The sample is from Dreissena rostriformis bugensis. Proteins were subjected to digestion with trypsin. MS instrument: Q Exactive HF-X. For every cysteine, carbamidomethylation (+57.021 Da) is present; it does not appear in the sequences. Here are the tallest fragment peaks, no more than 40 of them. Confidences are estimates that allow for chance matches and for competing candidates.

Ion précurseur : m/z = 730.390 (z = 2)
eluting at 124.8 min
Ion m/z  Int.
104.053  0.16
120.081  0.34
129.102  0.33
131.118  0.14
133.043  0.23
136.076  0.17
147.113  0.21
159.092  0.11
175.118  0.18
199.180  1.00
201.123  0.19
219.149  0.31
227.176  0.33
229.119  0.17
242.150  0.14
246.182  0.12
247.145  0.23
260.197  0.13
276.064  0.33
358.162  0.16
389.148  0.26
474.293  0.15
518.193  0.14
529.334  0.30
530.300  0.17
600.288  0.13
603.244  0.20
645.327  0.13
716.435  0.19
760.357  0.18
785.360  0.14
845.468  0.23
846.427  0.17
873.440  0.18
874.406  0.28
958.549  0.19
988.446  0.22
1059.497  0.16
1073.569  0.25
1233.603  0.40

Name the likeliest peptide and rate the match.
1) IICDLELEDLVK (almost certain)

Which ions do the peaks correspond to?
| m/z | ion |
|---|---|
| 147.11 | y1 +K |
| 246.18 | y2 +V |
| 474.29 | y4 +DL |
| 845.47 | y7 +ELE |
| 958.55 | y8 +L |
| 1073.57 | y9 +D |
| 1233.60 | y10 +C |
| 227.18 | b2 +II |
| 129.10 | y1-H2O |
| 199.18 | a2 |
| 358.16 | internal DLE |
| 389.15 | internal ICD |
| 518.19 | internal CDLE |
| 133.04 | Imm-C(cam) |